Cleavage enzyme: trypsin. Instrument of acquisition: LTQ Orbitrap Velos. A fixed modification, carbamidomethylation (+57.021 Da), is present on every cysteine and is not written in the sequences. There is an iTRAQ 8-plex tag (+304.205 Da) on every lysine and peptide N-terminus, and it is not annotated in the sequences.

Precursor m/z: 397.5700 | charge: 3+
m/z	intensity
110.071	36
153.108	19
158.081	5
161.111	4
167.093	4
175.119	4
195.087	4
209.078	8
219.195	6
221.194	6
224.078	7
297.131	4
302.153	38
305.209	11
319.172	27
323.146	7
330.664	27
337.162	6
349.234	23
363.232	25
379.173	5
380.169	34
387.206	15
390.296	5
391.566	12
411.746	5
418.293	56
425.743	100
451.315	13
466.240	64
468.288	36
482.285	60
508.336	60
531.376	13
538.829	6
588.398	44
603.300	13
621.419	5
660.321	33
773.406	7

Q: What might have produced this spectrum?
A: LIGHFGSR, 0.99

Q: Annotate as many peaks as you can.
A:
175.119	y1
319.172	y3
466.240	y4
603.300	y5
302.153	y5^2+
660.321	y6
330.664	y6^2+
773.406	y7
387.206	y7^2+
418.293	b1
531.376	b2
588.398	b3
363.232	b4^2+
390.296	a1
391.566	parent-18^3+
167.093	GH-28 internal
195.087	GH internal
110.071	imm H

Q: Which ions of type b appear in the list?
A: b1, b2, b3 and b4.

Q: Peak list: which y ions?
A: y1, y3, y4, y5, y6 and y7.

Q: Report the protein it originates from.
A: UBX domain-containing protein (PHATRDRAFT_39993, B7GA66), residues 304 to 311.